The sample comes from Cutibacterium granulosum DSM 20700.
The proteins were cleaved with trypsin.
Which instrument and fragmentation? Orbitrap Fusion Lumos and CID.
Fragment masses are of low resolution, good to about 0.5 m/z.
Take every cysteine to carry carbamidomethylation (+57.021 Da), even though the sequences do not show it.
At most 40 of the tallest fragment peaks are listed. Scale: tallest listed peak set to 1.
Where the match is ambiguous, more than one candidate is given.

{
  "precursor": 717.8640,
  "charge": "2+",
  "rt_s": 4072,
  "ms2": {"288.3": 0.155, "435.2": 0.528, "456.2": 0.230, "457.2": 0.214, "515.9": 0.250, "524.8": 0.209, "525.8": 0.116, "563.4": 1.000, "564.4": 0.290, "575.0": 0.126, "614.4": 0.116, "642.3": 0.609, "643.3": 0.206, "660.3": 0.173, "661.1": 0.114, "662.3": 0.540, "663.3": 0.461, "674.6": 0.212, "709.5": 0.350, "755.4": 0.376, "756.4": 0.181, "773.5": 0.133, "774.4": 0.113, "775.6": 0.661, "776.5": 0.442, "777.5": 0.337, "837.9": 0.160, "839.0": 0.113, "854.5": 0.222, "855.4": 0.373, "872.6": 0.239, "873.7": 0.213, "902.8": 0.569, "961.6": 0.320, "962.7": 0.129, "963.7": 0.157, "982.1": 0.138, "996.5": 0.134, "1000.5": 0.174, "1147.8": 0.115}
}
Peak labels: y(3) (435.2), y(4) (563.4), y(5) (662.3), y(6) (775.6), y(7) (961.6), b(5) (660.3), b(6) (773.5), b(7) (872.6), b(8) (1000.5), b(4)-H2O (456.2), b(5)-H2O (642.3), b(6)-H2O (755.4), b(7)-H2O (854.5), y(2) or b(3) (288.3), y(8) or b(9) (1147.8), y(4) isotope (564.4), b(5)-H2O isotope (643.3), b(6)-H2O isotope (756.4), y(7) isotope (962.7)
Match: EGTWWLVQM(ox)LR (0.99)
Theoretical neutral mass: 1433.7126 Da
Intensity explained: 56%
Bond coverage: 5 of 10
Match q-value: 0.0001
Protein match: NADH-quinone oxidoreductase subunit F (H641_05903, U1FA80)
Taxon: Cutibacterium granulosum
Order not fixed by the main ion series: E1-W4, M9-R11